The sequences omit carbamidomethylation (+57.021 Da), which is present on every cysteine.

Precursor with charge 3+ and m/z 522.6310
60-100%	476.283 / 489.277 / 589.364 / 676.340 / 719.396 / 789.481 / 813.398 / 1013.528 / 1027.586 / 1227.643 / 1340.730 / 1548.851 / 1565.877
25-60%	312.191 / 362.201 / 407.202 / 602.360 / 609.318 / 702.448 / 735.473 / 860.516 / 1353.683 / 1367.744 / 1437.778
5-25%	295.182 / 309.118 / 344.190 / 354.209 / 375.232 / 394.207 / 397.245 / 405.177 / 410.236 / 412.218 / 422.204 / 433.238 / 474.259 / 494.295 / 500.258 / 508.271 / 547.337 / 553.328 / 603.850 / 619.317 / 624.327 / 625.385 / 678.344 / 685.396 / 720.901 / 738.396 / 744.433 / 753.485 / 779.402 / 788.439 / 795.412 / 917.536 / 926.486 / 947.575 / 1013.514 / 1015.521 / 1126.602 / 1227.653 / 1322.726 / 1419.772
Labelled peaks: 362.20: y4+ | 433.24: y5+ | 619.32: y6+ | 676.34: y7+ | 813.40: y8+ | 407.20: y8++ | 926.49: y9+ | 1013.51: y10+ | 1126.60: y11+ | 1227.65: y12+ | 1340.73: y13+ | 1437.78: y14+ | 719.40: y14++ | 753.49: b7+ | 947.58: b9+ | 1419.77: b14+ | 344.19: y4-H2O+ | 1322.73: y13-H2O+ | 312.19: b6-NH3++ | 735.47: b7-H2O+ | 1565.88: p+
Plausible peptides:
* KPLTLSLHGWAGTGK (secure)
Modifications: none | Calculated monoisotopic mass: 1564.8726 Da | Precursor mass error: -0.9 ppm | Matched intensity: 38% | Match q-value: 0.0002 | Protein: Torsin-1B (Tor1b, Q9ER41) | Location: 101-115 | Taxon: Mus musculus | Measured neutral mass: 1564.871 Da

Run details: Taxon: Mus musculus. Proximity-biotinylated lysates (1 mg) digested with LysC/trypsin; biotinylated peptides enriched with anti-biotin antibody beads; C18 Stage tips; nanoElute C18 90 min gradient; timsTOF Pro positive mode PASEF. Sample conditions: treatment: proximity-dependent biotinylation of Lima1 interactors; extract: anti-biotin antibody enrichment of biotinylated peptides. Proteins were cut into peptides with trypsin. Measurements were performed with timsTOF Pro as the instrument. Fragment peaks have been charge-reduced to 1+ wherever their charge could be determined.